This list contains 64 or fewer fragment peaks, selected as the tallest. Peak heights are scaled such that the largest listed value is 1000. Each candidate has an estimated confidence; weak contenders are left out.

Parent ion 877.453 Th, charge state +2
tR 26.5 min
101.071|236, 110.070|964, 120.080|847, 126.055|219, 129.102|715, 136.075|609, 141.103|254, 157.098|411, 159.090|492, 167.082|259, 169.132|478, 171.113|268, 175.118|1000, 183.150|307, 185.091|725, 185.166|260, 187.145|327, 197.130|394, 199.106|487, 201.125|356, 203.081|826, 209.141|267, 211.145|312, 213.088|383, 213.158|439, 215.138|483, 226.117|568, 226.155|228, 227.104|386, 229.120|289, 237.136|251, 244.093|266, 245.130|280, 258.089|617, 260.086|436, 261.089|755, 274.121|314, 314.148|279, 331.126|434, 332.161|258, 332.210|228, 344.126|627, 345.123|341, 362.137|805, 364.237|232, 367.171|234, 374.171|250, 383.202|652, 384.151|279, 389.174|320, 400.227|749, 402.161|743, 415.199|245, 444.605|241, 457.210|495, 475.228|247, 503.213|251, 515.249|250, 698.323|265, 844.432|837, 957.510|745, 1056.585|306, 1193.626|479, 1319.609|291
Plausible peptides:
#1 SPFTQHVLPAFEPQR	very high
PTMs: none
Molecular formula: C81H120N22O22
Intensity explained: 35%
Bonds covered: 8 of 14
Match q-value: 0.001
Neutral mass: 1752.891 Da
Marked peaks: [(101.07, "immonium Q"), (110.07, "immonium H"), (120.08, "immonium F"), (157.10, "a2"), (167.08, "b2-H2O"), (175.12, "y1"), (185.09, "b2"), (314.15, "b3-H2O"), (332.16, "b3"), (367.17, "internal TQH"), (374.17, "internal FEP"), (383.20, "y3-NH3"), (400.23, "y3"), (415.20, "b4-H2O"), (698.32, "b6"), (844.43, "y7"), (957.51, "y8"), (1056.59, "y9"), (1193.63, "y10")]

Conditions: The study's record names Rattus norvegicus and Clonorchis sinensis. Conditions of this sample: time: adult stage. The protease used was trypsin. Measurements were performed with LTQ Orbitrap Elite as the instrument.